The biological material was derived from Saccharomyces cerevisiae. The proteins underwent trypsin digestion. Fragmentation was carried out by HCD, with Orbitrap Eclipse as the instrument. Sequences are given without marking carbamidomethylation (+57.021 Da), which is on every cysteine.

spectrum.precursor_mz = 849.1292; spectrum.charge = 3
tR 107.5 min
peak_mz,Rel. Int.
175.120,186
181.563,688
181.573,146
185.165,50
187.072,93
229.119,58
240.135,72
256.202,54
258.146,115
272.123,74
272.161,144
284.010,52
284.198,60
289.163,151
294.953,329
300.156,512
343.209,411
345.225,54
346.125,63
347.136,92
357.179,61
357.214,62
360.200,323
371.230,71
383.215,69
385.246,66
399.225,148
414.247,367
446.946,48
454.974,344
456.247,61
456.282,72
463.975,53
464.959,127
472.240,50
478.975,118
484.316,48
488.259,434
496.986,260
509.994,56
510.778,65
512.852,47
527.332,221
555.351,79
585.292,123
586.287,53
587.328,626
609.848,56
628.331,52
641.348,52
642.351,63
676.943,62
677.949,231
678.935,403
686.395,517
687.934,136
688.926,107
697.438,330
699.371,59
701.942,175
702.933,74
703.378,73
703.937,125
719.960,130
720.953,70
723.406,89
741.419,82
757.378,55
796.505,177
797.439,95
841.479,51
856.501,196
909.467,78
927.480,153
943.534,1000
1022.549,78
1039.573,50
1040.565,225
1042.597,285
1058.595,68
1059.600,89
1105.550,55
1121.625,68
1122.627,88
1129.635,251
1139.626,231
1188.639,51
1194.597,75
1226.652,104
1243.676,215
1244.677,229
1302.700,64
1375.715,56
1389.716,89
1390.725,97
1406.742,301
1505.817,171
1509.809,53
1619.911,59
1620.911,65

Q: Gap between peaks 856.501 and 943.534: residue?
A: With a residue mass of 87.032, serine (S) matches the gap of 87.033.

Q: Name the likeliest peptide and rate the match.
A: ADLVGEATK(ac)LVYNSVSK(ac)VVQANR (0.90)

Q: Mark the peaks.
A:
y1: 175.120
b2: 187.072
int(DL): 229.119
int(SK(ac)-H2O): 240.135
int(K(ac)L-CO): 256.202
int(SK(ac)): 258.146
a3: 272.161
int(K(ac)L): 284.198
y2: 289.163
b3: 300.156
int(VGEA): 357.179
int(VSK(ac)): 357.214
y3: 360.200
a4: 371.230
int(TK(ac)L): 385.246
b4: 399.225
b5: 456.247
int(ATK(ac)L): 456.282
int(EATK(ac)): 472.240
int(TK(ac)LV): 484.316
y4: 488.259
b6: 585.292
y5: 587.328
y6: 686.395
b8: 757.378
y7: 856.501
b9-H2O: 909.467
b9: 927.480
y8: 943.534
b10-H2O: 1022.549
b10: 1040.565
y9: 1042.597
b11-H2O: 1121.625
b11-H2O M+1: 1122.627
y10: 1129.635
b11: 1139.626
y11-NH3: 1226.652
y11: 1243.676
y11 M+1: 1244.677
b12: 1302.700
y12-NH3: 1389.716
y12-NH3 M+1: 1390.725
y12: 1406.742
y13: 1505.817

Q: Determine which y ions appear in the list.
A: y1, y2, y3, y4, y5, y6, y7, y8, y9, y10, y11, y12 and y13.